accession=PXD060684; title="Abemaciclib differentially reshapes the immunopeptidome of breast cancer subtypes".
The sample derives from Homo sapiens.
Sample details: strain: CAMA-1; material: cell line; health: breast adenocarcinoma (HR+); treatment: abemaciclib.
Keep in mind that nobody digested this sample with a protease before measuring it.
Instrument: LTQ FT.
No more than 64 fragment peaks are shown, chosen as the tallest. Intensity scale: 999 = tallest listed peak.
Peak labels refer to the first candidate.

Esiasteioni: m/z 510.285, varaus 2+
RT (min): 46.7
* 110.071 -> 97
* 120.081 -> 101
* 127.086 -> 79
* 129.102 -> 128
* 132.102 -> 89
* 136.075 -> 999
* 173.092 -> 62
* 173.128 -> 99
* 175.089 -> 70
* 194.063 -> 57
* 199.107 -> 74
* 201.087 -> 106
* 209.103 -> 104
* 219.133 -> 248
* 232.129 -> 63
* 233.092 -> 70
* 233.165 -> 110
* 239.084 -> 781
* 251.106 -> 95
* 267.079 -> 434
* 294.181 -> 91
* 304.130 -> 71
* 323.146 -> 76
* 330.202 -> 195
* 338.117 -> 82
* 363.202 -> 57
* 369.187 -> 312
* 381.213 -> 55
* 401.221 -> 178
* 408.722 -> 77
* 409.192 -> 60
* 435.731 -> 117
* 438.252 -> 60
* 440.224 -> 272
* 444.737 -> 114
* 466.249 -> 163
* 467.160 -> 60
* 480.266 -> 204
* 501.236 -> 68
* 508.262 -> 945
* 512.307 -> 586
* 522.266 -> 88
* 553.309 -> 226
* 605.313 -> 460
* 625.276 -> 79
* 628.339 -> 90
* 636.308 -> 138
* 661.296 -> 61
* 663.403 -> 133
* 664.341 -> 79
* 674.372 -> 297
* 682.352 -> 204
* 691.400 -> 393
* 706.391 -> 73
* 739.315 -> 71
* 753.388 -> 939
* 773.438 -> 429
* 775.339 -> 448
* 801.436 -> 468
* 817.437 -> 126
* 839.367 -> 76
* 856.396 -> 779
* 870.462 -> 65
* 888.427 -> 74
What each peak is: y1 +L 132.102; y2 +S 219.133; y5 +PPV 512.307; b3 +RDH 409.192; b4 +V 508.262; b5 +P 605.313; b7 +PV 801.436; b7++ 401.221; b8++ +S 444.737; b8-H2O 870.462; b8-H2O++ 435.731; a4 480.266; a7 773.438; internal VPP 294.181; internal PPVS 381.213; immonium H 110.071
Candidate sequences:
1. RDHVPPVSL (confidence 98%)
Modifications: none; Formula: C45H74N14O13; Calculated monoisotopic mass: 1018.5560 Da; Intensity explained: 31%; Cleavages seen: 5 of 8; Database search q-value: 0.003; From protein: Large subunit GTPase 1 homolog (LSG1, Q9H089); Location: 465-473; Observed mass: 1018.555 Da; Residues the ladder does not order: R1-H3, P6-V7